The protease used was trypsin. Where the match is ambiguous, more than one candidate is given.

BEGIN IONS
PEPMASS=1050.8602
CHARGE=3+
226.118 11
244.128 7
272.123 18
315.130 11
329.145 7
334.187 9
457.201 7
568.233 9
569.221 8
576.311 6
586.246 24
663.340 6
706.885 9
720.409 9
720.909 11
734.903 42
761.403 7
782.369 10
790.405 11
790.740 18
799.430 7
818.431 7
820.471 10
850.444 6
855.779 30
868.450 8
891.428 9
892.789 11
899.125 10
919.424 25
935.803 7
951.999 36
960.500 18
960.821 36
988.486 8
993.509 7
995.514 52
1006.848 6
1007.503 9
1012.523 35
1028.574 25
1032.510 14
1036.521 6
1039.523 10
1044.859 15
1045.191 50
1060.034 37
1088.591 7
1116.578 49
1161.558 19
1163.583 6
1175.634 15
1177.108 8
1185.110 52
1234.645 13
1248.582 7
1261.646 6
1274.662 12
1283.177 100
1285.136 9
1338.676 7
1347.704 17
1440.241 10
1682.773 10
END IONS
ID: DGVGQEPVHLESPAHEHRFPLGPVTSTTR (confidence 99%)
PTMs: none
Formula: C137H212N42O44
Calculated mass: 3149.5643 Da
Backbone bonds with an ion: 18 of 28
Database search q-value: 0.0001
Peaks accounted for: y23²⁺ (1283.177) | y21²⁺ (1185.110) | y18²⁺ (995.514) | p-NH3³⁺ (1045.191) | y20²⁺ (1116.578) | y13²⁺ (734.903) | y19²⁺ (1060.034) | y17²⁺ (951.999) | y28³⁺ (1012.523) | y10 (1028.574) | b9 (919.424) | b6 (586.246) | b11 (1161.558) | b3 (272.123) | y24²⁺ (1347.704) | y11 (1175.634) | p-H2O³⁺ (1044.859) | b10 (1032.510) | y22²⁺ (1234.645) | y23-NH3²⁺ (1274.662) | int(GQE) (315.130) | b16 (1682.773) | b8 (782.369) | y26²⁺ (1440.241) | a9 (891.428) | b24-NH3²⁺ (1285.136) | b6-H2O (568.233) | int(PVH) (334.187) | b6-NH3 (569.221) | y27³⁺ (993.509) | a3 (244.128) | b12 (1248.582) | b4 (329.145) | y14²⁺ (799.430) | b5 (457.201) | y24-H2O²⁺ (1338.676) | y8 (818.431) | y7 (761.403) | int(PVHLES) (663.340) | int(PVHLE) (576.311)